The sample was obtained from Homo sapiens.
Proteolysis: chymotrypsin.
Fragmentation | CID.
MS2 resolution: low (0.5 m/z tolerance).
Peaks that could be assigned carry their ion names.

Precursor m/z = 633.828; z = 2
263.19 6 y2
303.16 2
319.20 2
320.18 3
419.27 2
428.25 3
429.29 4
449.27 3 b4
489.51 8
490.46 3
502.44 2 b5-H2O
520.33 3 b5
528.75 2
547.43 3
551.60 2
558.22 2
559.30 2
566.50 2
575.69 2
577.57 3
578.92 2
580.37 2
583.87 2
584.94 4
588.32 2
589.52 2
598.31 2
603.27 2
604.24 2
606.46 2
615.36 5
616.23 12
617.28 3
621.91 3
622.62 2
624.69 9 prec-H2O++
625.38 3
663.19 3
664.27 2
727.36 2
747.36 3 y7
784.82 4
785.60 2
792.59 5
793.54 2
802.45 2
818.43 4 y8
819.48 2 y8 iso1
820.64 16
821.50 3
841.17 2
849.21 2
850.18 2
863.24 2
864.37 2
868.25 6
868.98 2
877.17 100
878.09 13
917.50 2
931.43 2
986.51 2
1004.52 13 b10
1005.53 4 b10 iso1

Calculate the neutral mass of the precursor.
1265.641 Da, found by subtracting 1.00728 from the m/z and multiplying the difference by 2.

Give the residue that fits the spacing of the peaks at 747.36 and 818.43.
With a residue mass of 71.04, alanine (A) matches the gap of 71.07.

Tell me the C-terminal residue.
Phenylalanine [F].

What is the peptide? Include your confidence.
HVVIAGPQDSPF
Est. probability: 0.99
Other contenders: none

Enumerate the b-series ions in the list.
b4, b5 and b10.

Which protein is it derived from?
Ubiquitin-conjugating enzyme E2 N (UBE2N, P61088), residues 36 to 47.

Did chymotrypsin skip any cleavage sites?
Zero missed sites.

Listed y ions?
y2, y7 and y8.